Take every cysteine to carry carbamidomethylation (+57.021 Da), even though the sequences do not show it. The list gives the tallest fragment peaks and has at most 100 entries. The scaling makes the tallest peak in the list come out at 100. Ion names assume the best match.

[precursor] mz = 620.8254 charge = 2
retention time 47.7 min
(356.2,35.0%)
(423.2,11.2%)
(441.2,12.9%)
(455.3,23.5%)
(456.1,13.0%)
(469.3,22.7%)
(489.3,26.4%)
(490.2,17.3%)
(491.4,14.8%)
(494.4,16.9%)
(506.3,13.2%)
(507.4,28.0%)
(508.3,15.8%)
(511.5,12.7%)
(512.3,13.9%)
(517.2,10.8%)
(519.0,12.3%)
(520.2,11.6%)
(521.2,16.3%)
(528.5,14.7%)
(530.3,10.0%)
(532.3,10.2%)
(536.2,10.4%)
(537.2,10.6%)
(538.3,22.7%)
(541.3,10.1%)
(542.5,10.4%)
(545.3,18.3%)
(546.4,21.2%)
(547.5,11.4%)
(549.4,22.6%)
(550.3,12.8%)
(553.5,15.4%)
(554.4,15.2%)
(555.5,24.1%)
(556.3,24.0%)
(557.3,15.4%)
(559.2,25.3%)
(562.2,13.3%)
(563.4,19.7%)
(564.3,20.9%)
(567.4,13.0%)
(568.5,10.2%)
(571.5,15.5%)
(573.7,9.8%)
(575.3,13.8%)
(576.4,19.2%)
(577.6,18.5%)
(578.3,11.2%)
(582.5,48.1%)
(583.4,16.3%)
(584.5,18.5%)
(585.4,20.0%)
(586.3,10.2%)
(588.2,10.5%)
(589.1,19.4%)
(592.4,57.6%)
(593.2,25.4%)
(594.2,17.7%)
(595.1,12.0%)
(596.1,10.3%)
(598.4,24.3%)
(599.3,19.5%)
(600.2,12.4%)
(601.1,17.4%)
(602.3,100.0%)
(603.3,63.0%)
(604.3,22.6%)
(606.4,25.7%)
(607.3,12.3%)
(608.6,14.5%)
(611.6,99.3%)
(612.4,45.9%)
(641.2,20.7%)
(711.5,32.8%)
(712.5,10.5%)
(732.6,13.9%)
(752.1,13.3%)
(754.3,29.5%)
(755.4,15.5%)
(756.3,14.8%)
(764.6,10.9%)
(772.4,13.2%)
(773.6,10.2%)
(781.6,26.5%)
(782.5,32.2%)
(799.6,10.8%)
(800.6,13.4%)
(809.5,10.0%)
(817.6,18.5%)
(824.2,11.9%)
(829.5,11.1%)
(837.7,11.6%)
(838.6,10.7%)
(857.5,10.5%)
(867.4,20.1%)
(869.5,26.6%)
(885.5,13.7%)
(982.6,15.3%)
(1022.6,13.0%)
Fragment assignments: y3 (356.2), b4-H2O (441.2), y4 (469.3), b5-H2O (512.3), b5 (530.3), y5 (582.5), y5 13C (583.4), prec-H2O²⁺ (611.6), y6 (711.5), y6 13C (712.5), b7 (772.4), y7 (782.5), b8-H2O (867.4), y8 (869.5), b8 (885.5), y9 (982.6), b9 (1022.6)
Proposed sequence: EELSAELLHLS - 99%
Error: +1.3 ppm | Matched intensity: 22% | Order not fixed by the main ion series: L10-S11

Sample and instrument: Experimental condition: run type: standard; material: synthetic tryptic peptide pool. Run on Orbitrap Fusion ETD, fragmented with CID. Fragments were measured at unit resolution, so match them within 0.5 m/z. Sample: chemically synthesised peptides.